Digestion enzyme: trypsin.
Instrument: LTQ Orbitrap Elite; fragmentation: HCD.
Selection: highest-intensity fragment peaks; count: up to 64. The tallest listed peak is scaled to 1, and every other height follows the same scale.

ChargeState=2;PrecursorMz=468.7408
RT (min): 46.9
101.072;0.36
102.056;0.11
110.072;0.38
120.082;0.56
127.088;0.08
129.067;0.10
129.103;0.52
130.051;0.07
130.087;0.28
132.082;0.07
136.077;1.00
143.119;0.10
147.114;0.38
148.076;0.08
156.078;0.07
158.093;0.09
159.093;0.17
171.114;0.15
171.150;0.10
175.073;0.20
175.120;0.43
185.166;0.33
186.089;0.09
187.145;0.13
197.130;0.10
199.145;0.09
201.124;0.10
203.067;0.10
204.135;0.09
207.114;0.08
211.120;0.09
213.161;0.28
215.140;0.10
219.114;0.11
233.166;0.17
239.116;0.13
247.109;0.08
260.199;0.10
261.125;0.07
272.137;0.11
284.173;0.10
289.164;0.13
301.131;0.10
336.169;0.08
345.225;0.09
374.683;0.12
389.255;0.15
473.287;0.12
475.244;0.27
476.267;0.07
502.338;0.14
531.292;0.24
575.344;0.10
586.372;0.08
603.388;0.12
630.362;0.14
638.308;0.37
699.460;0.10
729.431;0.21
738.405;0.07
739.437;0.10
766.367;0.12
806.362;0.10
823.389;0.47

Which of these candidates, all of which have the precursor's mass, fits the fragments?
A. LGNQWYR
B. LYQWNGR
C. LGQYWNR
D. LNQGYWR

Answer: C
Matched b and y ions: 4 for A, 2 for B, 7 for C and 2 for D.

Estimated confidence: 99%
Marked peaks:
- 136.077: imm Y
- 823.389: y6
- 175.120: y1
- 638.308: y4
- 101.072: imm Q
- 475.244: y3
- 159.093: imm W
- 171.114: b2
- 289.164: y2
- 766.367: y5
- 272.137: y2-NH3
- 806.362: y6-NH3
- 143.119: a2
- 158.093: y1-NH3